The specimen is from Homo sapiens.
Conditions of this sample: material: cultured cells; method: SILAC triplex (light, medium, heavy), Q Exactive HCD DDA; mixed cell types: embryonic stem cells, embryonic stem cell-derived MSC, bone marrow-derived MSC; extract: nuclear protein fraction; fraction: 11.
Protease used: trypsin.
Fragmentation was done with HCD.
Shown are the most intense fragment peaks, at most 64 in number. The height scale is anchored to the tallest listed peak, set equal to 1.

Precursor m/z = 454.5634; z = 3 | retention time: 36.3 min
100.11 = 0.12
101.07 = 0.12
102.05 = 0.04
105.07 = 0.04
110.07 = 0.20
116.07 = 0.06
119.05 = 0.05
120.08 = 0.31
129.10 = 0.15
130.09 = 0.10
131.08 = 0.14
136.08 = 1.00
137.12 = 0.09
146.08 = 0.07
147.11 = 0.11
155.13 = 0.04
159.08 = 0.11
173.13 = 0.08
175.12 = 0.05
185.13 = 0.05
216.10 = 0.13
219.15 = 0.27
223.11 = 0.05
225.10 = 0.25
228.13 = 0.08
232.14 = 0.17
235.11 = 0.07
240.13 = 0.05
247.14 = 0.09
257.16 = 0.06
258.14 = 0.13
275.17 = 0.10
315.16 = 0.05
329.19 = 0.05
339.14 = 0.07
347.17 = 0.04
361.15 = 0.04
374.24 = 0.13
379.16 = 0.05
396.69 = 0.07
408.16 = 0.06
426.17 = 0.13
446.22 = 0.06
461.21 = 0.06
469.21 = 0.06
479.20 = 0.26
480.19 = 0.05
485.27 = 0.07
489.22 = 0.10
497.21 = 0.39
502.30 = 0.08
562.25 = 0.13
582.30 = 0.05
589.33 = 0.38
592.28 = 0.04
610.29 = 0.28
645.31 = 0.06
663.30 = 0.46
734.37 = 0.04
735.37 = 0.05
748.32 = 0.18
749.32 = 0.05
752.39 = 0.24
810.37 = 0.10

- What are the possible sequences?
  1) SHNSALYSQVQK [99%]

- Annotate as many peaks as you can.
  101.07,Q immonium
110.07,H immonium
129.10,y1-H2O
130.09,y1-NH3
131.08,internal SA-CO
136.08,Y immonium
147.11,y1
159.08,internal SA
185.13,internal AL
216.10,internal SQ
225.10,b2
228.13,internal QV
257.16,y2-H2O
258.14,y2-NH3
275.17,y2
315.16,internal SQV
339.14,b3
361.15,internal YSQ-H2O
374.24,y3
379.16,internal YSQ
408.16,b4-H2O
426.17,b4
469.21,a5
479.20,b5-H2O
485.27,y4-NH3
497.21,b5
502.30,y4
582.30,a6
589.33,y5
592.28,b6-H2O
610.29,b6
734.37,y6-H2O
735.37,y6-NH3
752.39,y6

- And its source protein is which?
  Docking protein 1 (DOK1, Q99704), residues 443 to 454.

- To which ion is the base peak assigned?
  The signal at m/z 136.08 corresponds to Y immonium, namely the immonium ion of tyrosine.